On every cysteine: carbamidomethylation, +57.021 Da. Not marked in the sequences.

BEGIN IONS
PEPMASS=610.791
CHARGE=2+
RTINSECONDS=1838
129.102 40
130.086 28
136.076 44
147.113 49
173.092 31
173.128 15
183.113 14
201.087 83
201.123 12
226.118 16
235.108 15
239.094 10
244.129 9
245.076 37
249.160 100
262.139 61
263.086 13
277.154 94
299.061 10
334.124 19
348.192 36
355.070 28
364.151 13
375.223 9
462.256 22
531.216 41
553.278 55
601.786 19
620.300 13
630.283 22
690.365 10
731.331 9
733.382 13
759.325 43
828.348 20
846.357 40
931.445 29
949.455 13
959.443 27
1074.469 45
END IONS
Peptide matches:
#1 DRGSDVESLDK: 0.99
PTMs: none
Elemental formula: C48H81N15O22
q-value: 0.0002
Source protein: ATP-dependent zinc metalloprotease YME1L1 (YME1L1, Q96TA2)
Position in protein: 243-253
Observed mass: 1219.567 Da
Stretches of unproven order: G3-D5
What each peak is:
- y1-H2O+, 129.102
- y1-NH3+, 130.086
- y1+, 147.113
- internal SL-CO, 173.128
- internal SL-H2O, 183.113
- internal SL, 201.123
- y2-H2O+, 244.129
- y2+, 262.139
- y3+, 375.223
- y4+, 462.256
- b5+, 531.216
- y10++, 553.278
- precursor-H2O++, 601.786
- b6+, 630.283
- y6+, 690.365
- a7+, 731.331
- b7+, 759.325
- b8-H2O+, 828.348
- b8+, 846.357
- a9+, 931.445
- y9+, 949.455
- b9+, 959.443
- b10+, 1074.469

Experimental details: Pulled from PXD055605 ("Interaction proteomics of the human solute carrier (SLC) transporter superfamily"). The sample was sourced from Homo sapiens. Proteins were cut into peptides with trypsin. Acquisition: HCD on Q Exactive.